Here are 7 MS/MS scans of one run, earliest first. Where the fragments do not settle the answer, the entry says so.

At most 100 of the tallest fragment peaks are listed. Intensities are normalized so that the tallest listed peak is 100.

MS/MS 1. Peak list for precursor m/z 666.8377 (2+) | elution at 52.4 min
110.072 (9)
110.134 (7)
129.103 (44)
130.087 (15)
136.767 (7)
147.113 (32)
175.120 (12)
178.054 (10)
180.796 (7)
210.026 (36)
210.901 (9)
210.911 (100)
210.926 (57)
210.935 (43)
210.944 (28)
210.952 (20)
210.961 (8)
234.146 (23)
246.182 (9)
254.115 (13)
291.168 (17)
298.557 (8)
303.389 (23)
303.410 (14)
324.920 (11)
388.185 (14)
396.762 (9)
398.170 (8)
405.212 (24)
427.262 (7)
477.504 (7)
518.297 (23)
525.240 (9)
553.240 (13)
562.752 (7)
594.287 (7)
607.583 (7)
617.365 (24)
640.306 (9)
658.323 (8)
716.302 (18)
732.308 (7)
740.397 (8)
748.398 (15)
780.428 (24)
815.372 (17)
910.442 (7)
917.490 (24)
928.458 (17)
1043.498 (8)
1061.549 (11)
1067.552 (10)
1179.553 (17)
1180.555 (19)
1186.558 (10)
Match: (+27.99)-KDGSHYVINGSK
Confidence: 85%
Other contenders: something unlisted (confidence 15%)
Mods: formylation on the N-terminus
Chemical formula: C57H89N17O20
Backbone bonds with an ion: 9 of 11
Precursor neutral mass: 1331.661 Da
Fragment assignments: immonium H (110.07), a1 (129.10), y1-NH3 (130.09), y1 (147.11), y2 (234.15), b2-H2O (254.12), y3 (291.17), y4-NH3 (388.19), b4-H2O (398.17), y4 (405.21), y5 (518.30), b5 (553.24), y6 (617.37), parent-NH3++ (658.32), b6 (716.30), y7 (780.43), b7 (815.37), b8-H2O (910.44), y8 (917.49), b8 (928.46), y10 (1061.55), b11 (1186.56)

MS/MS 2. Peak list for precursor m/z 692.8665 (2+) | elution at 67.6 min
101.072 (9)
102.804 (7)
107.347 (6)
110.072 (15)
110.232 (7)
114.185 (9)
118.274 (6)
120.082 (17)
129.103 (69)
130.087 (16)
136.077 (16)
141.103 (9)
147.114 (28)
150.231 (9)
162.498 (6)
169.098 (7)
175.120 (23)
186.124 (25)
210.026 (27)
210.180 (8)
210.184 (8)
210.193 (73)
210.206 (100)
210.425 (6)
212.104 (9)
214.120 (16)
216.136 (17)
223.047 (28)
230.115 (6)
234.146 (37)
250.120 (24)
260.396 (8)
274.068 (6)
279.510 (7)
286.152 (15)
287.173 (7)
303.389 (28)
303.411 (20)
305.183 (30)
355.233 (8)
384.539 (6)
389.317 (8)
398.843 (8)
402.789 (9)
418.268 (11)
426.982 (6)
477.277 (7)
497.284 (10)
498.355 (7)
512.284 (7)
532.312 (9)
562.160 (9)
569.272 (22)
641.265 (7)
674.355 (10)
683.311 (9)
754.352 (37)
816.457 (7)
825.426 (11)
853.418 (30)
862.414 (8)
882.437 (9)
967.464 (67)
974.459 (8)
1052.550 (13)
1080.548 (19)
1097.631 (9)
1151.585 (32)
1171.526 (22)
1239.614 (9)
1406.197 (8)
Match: (+27.99)-TRPADNAVNLASK
Confidence: 80%
Other contenders: something unlisted (confidence 20%)
Precursor neutral mass: 1383.718 Da
Fragment assignments: y1-H2O (129.10), y1-NH3 (130.09), y1 (147.11), y2-H2O (216.14), y2 (234.15), b2 (286.15), y3-H2O (287.17), y3 (305.18), y4 (418.27), y5 (532.31), b5 (569.27), b6 (683.31), b7 (754.35), y8 (816.46), a8 (825.43), b8 (853.42), b9 (967.46), a10 (1052.55), b10 (1080.55), b11 (1151.59)

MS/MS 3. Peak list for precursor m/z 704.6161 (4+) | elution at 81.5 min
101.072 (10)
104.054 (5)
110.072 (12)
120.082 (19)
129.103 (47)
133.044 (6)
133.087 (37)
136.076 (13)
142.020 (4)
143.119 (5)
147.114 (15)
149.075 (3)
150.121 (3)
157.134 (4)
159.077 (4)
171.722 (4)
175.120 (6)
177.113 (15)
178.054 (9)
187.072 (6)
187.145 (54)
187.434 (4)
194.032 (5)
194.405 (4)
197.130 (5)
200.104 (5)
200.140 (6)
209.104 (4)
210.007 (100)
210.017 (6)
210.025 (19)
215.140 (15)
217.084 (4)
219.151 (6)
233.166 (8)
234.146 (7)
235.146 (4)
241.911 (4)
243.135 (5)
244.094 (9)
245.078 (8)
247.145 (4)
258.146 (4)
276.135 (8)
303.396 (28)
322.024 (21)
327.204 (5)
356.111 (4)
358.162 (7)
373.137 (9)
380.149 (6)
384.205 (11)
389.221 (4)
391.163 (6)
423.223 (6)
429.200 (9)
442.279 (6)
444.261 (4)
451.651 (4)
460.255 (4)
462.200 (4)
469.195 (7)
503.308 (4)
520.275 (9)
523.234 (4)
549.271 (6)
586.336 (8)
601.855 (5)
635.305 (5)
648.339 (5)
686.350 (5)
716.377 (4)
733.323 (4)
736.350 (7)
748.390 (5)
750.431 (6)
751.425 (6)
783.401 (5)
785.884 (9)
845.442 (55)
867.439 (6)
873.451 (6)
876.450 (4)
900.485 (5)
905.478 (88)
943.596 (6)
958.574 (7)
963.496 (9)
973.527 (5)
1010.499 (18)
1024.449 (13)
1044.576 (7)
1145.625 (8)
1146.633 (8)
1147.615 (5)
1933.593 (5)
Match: TIM(+15.99)AAHRGEVVC(+57.02)EVVTAKPLDASQSK at M+2
Confidence: 90%
Mods: oxidation on M3 and carbamidomethylation on C12
Chemical formula: C118H201N35O40S2
Backbone bonds with an ion: 9 of 25
Precursor neutral mass: 2814.435 Da (M+2 peak)
Fragment assignments: immonium Q (101.07), immonium M (104.05), immonium H (110.07), y1-H2O (129.10), immonium C(cam) (133.04), y1 (147.11), a2 (187.15), b2-H2O (197.13), b2 (215.14), y2 (234.15), y8++ (423.22), y5 (520.28), y6 (635.31), y7 (748.39), y8 (845.44), y10 (1044.58), y11 (1145.63), y11 isotope (1146.63)

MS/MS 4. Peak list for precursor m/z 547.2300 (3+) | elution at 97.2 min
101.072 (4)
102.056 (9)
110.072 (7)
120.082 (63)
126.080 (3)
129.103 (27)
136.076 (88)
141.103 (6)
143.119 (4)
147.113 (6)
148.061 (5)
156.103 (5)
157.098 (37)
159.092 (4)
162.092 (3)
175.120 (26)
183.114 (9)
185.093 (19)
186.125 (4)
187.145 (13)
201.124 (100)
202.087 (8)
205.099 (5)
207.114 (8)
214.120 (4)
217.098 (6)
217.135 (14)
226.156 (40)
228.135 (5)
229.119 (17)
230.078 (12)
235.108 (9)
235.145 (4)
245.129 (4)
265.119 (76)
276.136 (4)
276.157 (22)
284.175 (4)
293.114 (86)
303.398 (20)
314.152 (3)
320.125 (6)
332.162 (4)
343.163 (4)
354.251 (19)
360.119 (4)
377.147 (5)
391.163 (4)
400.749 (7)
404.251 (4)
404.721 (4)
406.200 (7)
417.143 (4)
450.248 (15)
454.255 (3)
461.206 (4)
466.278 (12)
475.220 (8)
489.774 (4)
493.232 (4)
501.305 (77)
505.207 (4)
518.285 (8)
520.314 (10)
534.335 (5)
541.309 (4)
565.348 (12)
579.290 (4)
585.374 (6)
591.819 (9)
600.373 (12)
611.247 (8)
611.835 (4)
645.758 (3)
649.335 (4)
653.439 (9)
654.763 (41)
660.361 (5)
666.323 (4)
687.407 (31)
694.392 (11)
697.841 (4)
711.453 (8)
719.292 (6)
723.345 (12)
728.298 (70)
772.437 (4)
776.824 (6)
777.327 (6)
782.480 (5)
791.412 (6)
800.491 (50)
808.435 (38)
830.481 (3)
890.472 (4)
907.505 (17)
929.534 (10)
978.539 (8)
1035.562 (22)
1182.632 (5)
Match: SPFSEMSEGSEFQR with a sodium ion in place of a proton (+21.982 Da) (unlocalised)
Confidence: 90%
Species: Drosophila melanogaster
Precursor neutral mass: 1638.668 Da
Fragment assignments: immonium Q (101.07), immonium E (102.06), immonium F (120.08), a2 (157.10), y1 (175.12), b2 (185.09), b3-H2O (314.15), b3 (332.16), y3 (450.25), y8-H2O++ (461.21), y4 (579.29), y10++ (611.25), y11-H2O++ (645.76), y11++ (654.76), y5 (666.32), y12-H2O++ (719.29), y6 (723.35), y12++ (728.30), y13++ (776.82), y13++ isotope (777.33)

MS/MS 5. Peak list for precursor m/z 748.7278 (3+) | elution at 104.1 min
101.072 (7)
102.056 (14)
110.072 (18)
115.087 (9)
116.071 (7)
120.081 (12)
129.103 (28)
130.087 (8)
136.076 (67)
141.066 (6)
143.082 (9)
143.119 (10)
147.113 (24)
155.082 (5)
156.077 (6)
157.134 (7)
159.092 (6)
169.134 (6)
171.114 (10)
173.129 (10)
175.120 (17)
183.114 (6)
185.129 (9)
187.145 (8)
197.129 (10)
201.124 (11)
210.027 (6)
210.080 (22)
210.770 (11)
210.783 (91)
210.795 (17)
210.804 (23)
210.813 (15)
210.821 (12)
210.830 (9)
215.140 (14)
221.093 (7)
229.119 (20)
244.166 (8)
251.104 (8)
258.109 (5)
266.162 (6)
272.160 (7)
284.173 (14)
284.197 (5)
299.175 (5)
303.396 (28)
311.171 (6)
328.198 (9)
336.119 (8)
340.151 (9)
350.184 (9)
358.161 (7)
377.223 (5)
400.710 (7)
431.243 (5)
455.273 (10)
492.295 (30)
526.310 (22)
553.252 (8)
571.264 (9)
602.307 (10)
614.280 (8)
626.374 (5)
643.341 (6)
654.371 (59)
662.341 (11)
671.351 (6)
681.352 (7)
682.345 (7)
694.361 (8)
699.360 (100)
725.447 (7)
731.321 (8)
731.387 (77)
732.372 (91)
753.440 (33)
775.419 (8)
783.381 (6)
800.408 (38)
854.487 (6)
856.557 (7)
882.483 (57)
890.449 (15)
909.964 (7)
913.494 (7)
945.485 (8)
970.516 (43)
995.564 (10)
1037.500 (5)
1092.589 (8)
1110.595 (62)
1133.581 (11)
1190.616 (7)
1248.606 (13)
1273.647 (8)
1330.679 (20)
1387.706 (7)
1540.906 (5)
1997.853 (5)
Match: RLNAAQVELDYGLTPGNFHK at M+1
Confidence: 99%
Mods: none
Chemical formula: C100H155N29O30
Backbone bonds with an ion: 15 of 19
Species: Drosophila melanogaster
Precursor neutral mass: 2243.162 Da (M+1 peak)
Fragment assignments: immonium Q (101.07), immonium E (102.06), immonium H (110.07), int AA-CO (115.09), immonium F (120.08), y1-H2O (129.10), y1-NH3 (130.09), immonium Y (136.08), int AA (143.08), int GL-CO (143.12), y1 (147.11), int PG (155.08), int GL (171.11), int LT-CO (187.15), int LT-H2O (197.13), int VE-CO (201.12), int LT (215.14), int YG (221.09), int VE (229.12), y2-H2O (266.16), int GLT (272.16), y2 (284.17), int LNA (299.18), int DYG (336.12), int ELD-H2O (340.15), y6++ (350.18), int ELD (358.16), b7++ (377.22), y7++ (400.71), y3 (431.24), b4 (455.27), b5 (526.31), int PGNFH (553.25), y5 (602.31), a6 (626.37), b6 (654.37), y12++ (681.35), y6 (699.36), a7 (725.45), b7 (753.44), y7-NH3 (783.38), y7 (800.41), a8 (854.49), b8 (882.48), y8 (913.49), y9 (970.52), b9 (995.56), b10-H2O (1092.59), b10 (1110.60), y10 (1133.58), y11 (1248.61), b12 (1330.68)

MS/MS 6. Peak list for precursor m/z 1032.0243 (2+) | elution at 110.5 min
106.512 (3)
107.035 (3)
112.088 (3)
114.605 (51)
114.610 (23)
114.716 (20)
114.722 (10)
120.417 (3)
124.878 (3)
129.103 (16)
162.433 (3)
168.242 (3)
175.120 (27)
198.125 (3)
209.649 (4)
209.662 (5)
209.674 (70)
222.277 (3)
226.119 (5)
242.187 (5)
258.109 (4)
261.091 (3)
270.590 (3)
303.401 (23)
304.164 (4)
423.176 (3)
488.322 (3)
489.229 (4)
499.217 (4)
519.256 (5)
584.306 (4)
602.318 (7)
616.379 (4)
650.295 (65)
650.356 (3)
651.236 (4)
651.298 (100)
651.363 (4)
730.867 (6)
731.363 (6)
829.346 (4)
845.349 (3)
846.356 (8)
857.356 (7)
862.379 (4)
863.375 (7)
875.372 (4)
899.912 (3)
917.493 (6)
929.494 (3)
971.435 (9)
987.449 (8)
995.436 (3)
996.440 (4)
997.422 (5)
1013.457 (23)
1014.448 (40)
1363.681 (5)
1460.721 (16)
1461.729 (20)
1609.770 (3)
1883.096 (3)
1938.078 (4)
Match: LKSGSEPPAYDWDQLVTR at M+1
Confidence: 90%
Mods: none
Chemical formula: C92H140N24O30
Backbone bonds with an ion: 7 of 17
Species: Drosophila melanogaster
Precursor neutral mass: 2062.034 Da (M+1 peak)
Fragment assignments: immonium R-NH3 (112.09), y1 (175.12), b2 (242.19), y4 (488.32), b6-H2O (584.31), b6 (602.32), y5 (616.38), y12++ (730.87), y12++ isotope (731.36), y7 (917.49), y11 (1363.68), y12 (1460.72), y12 isotope (1461.73)

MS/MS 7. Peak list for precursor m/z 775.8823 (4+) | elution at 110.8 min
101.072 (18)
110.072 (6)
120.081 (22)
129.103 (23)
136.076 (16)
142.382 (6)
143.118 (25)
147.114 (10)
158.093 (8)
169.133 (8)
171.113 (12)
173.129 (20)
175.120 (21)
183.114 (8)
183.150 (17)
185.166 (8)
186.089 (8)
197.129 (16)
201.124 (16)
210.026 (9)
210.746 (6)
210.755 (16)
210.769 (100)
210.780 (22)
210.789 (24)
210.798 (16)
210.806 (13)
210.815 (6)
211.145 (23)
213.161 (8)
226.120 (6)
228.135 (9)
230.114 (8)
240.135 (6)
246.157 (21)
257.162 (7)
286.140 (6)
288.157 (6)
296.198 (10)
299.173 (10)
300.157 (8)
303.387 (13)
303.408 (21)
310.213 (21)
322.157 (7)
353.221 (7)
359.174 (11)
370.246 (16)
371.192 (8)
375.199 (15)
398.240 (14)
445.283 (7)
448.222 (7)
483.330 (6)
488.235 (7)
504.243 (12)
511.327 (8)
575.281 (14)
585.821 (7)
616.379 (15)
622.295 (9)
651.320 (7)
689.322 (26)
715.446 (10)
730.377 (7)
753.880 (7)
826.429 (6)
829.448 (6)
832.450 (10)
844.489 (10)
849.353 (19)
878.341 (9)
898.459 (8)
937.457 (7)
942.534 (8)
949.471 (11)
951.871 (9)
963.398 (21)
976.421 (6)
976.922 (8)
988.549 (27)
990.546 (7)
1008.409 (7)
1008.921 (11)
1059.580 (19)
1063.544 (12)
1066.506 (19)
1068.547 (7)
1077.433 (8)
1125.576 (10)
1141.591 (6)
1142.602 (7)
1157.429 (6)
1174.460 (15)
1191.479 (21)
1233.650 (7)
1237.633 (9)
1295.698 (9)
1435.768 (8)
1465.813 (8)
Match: GAVGLLGEPIKDSGIDLSNANNNC(+57.02)NAEEAR at M+2
Confidence: 90%
Mods: carbamidomethylation on C24
Chemical formula: C126H208N40O49S
Backbone bonds with an ion: 13 of 29
Precursor neutral mass: 3099.500 Da (M+2 peak)
Fragment assignments: a2 (101.07), y1-NH3 (158.09), y1 (175.12), b3 (228.14), y2 (246.16), int GID (286.14), int LGE (300.16), a5 (370.25), y3 (375.20), b5 (398.24), a6 (483.33), y4 (504.24), b6 (511.33), y5 (575.28), y6 (689.32), y7 (849.35), y8 (963.40), b22++ (1068.55), y9 (1077.43), b23++ (1125.58), y10-NH3 (1174.46), y10 (1191.48)

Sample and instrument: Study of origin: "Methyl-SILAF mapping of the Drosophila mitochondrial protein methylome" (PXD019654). Organism(s): Drosophila melanogaster. The digest was prepared with trypsin. The method of fragmentation was HCD.